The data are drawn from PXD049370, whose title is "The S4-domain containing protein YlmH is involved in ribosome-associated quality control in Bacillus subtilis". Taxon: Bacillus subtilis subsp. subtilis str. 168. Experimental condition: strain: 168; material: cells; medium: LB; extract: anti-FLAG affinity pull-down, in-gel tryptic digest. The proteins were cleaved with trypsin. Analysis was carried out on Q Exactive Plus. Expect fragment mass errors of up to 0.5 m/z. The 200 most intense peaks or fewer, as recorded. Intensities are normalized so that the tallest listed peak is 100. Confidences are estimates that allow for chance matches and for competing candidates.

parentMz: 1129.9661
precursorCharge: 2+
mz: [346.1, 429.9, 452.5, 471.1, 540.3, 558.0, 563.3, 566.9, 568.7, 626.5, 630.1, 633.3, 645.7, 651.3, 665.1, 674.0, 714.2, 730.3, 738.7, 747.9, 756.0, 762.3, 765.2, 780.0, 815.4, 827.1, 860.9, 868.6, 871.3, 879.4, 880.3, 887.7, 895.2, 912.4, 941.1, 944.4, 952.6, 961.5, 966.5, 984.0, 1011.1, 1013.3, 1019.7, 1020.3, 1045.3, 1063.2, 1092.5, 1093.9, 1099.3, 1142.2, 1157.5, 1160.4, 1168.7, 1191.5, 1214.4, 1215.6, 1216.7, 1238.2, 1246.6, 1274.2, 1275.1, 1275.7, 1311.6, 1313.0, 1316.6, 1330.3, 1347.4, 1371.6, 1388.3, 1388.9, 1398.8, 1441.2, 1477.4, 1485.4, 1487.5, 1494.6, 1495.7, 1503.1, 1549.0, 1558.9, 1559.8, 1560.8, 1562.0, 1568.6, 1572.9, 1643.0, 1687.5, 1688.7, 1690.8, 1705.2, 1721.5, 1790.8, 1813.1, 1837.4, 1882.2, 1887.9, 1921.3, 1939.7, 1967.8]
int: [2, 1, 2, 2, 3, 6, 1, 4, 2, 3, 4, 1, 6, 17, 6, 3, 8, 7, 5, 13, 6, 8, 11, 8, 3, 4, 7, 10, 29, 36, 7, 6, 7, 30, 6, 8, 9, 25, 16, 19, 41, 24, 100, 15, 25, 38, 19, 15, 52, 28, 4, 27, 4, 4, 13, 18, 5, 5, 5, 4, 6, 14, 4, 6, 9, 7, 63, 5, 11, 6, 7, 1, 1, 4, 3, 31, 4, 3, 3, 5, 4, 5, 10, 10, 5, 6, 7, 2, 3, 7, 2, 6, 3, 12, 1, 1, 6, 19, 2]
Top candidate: YDGSDNIFTFDIDDSSFVSD
Confidence: firm, 98%
Next best: none
Monoisotopic mass: 2257.9175 Da
Intensity explained: 27%
Protein match: Type II restriction enzyme BsuMI component YdiS (ydiS, O34885)
Position in protein: 324-343
Species: Bacillus subtilis
Order taken from the database: Y1-I7, D11-I12, D13-F17, V18-D20
Fragment assignments:
- 765.2: b7
- 871.3: y8
- 895.2: b8-NH3
- 912.4: b8
- 1013.3: b9
- 1099.3: y10
- 1160.4: b10
- 1347.4: y12
- 1371.6: b12-NH3
- 1494.6: y13
- 1495.7: y13 M+1
- 1939.7: b17